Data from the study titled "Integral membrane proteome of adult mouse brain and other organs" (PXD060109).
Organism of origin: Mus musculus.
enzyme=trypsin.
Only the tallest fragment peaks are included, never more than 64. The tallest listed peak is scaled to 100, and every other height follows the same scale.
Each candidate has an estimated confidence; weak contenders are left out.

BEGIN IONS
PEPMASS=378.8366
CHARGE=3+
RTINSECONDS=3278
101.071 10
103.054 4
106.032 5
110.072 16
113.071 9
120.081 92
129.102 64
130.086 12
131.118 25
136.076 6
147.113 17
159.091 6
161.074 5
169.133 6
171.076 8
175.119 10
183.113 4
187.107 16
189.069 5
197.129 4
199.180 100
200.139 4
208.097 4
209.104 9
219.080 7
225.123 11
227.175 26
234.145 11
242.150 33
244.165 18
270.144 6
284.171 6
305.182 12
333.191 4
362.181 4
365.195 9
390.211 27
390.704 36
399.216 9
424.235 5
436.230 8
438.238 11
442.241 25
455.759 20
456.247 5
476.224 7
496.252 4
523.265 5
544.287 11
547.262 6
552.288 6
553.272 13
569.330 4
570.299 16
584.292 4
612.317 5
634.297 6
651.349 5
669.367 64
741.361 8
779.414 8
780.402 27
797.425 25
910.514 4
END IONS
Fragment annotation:
- 147.113: y1
- 612.317: y4
- 741.361: y5
- 129.102: y1-H2O
- 130.086: y1-NH3
- 362.181: y5-H2O++
- 120.081: immonium F
- 136.076: immonium Y
Likeliest peptide: FDMEC[+71.0371]YKK, 0.35
Measured neutral mass: 1133.488 Da